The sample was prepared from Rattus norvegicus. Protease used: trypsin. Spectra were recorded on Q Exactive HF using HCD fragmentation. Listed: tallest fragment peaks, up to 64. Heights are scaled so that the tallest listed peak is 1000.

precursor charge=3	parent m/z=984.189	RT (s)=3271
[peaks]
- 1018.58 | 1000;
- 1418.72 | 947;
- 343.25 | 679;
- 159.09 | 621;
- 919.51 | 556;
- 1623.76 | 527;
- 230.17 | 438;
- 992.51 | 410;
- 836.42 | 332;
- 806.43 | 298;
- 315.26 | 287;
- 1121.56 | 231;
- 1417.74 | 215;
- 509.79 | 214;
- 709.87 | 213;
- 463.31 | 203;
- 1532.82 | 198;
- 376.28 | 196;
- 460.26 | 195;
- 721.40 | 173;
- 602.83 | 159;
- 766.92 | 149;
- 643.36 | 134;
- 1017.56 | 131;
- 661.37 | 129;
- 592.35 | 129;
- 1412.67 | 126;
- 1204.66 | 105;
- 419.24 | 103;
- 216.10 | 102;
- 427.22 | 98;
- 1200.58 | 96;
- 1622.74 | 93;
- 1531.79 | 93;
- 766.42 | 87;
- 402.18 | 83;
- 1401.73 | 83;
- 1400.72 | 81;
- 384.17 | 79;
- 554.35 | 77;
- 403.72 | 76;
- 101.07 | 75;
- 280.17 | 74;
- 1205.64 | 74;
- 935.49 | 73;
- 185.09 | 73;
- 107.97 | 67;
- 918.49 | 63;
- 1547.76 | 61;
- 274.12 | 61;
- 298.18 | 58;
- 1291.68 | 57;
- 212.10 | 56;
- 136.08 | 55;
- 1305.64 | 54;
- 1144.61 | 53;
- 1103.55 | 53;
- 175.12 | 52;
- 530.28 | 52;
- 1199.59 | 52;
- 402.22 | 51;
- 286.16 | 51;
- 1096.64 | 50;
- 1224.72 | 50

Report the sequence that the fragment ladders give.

Neutral mass 2949.545 Da (precursor m/z 984.189, 3+).

y ladder as read from the C-terminus, with water plus a proton (19.018) as the base:
y1 376.28: +357.26 = K(+229.16)
y2 463.31: +87.03 = S
y3 592.35: +129.04 = E
y4 721.40: +129.05 = E
y5 836.42: +115.02 = D
y6 935.49: +99.07 = V
y7 992.51: +57.02 = G
y8 1121.56: +129.05 = a gap consistent with E
y 1418.72: +297.16 = a stretch of undetermined residues
y 1531.79: +113.07 = L/I
Difference between MH+ and the last y ion: 1418.76 = a stretch of undetermined residues

Series: b; read from: N-terminus; start: a proton (1.007):
b 530.28: +529.27 = a mass that would fit H + Y, or N + W, after taking off the terminal +229.16
b 643.36: +113.08 = L/I
b 806.43: +163.07 = Y
b 919.51: +113.08 = L/I
b 1018.58: +99.07 = V
b 1204.66: +186.08 = W
b 1291.68: +87.02 = S
b 1532.82: +241.14 = a mass that would fit L/I + Q

b 1291.68 plus y 1531.79 differs from the neutral mass plus two protons by 128.09 = Q

Sequence with mass gaps: <gap 529.27>LYLVWSQL<gap 297.16><gap 129.05>GVDEESK[TMT6plex]. Mass does not tell L from I, so L stands for either.

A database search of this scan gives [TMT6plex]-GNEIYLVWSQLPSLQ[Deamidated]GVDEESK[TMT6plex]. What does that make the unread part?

Gap 529.27 -> [TMT6plex]-GNE (529.270)
Gap 297.16 -> PSL (297.169)
Gap 129.05 -> Q[Deamidated] (129.043)
The whole peptide comes to 2949.538 Da, against 2949.545 measured.

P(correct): 0.99
Annotated peaks: y1 = 376.28, y2 = 463.31, y3 = 592.35, y4 = 721.40, y5 = 836.42, y6 = 935.49, y7 = 992.51, y8 = 1121.56, y11 = 1418.72, y11++ = 709.87, y12 = 1531.79, b3 = 530.28, b4 = 643.36, b5 = 806.43, b6 = 919.51, b7 = 1018.58, b8 = 1204.66, b9 = 1291.68, b11 = 1532.82, y8-H2O = 1103.55, y11-H2O = 1400.72, b10-H2O = 1401.73, int. PS = 185.09, int. SQ = 216.10, int. WS = 274.12, int. LPS-H2O = 280.17, int. VW = 286.16, int. LPS = 298.18, int. WSQ-H2O = 384.17, int. WSQ = 402.18, int. PSLQ[Deamidated] = 427.22, Q immonium = 101.07, Y immonium = 136.08, W immonium = 159.09, cleaved tag = 230.17